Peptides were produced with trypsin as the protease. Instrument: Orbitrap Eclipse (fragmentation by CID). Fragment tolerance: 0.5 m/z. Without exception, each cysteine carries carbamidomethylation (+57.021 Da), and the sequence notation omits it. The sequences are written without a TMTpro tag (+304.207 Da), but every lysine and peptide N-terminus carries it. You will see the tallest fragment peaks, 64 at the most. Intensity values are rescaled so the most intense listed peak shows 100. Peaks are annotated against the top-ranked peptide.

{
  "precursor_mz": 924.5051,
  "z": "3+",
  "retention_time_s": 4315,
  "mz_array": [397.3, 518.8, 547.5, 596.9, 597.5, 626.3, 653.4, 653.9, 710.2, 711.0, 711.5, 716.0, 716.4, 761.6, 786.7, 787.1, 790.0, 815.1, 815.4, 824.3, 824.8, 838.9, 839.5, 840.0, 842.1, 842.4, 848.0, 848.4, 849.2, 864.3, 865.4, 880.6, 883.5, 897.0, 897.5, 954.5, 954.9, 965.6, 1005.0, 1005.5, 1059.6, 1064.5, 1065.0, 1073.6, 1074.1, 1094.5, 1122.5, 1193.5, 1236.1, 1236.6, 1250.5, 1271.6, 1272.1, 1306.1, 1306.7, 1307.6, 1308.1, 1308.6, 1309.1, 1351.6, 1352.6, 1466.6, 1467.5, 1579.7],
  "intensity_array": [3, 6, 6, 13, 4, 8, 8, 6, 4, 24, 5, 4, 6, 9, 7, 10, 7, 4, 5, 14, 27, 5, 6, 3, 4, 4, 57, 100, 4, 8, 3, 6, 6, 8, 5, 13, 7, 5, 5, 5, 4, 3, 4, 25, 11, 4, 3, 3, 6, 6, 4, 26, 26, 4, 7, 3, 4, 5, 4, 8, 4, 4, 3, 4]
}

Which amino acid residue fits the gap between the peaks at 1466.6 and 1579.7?
That is a gap of 113.1, so it matches leucine or isoleucine (L/I) (residue mass 113.1).

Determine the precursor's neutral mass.
2770.493 Da, obtained as 3 × (m/z − 1.00728).

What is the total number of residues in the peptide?
21 amino acid residues.

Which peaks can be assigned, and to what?
397.3 is y4-17 | 596.9 is b6^2 | 626.3 is y6 | 653.4 is b7^2 | 711.0 is b8^2 | 761.6 is b9^2 | 787.1 is b17^3 | 790.0 is b10^2 | 824.8 is b18^3 | 839.5 is b11^2 | 848.4 is b19^3 | 864.3 is y8 | 865.4 is y8 iso1 | 897.0 is b12^2 | 954.5 is b13^2 | 1005.0 is b14^2 | 1073.6 is b15^2 | 1094.5 is y10 | 1193.5 is y11 | 1236.1 is b18^2 | 1250.5 is y12 | 1271.6 is b19^2 | 1351.6 is y13 | 1352.6 is y13 iso1 | 1466.6 is y14 | 1467.5 is y14 iso1 | 1579.7 is y15

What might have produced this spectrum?
KVTVGVIDTGVDDTHPDLAPN - confident

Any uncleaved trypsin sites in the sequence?
1, C-terminal to K1.

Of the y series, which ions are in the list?
y6, y8, y10, y11, y12, y13, y14 and y15.

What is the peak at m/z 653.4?
The identity of the m/z 653.4 peak is b7^2: the first 7 residues (KVTVGVI), charge 2+.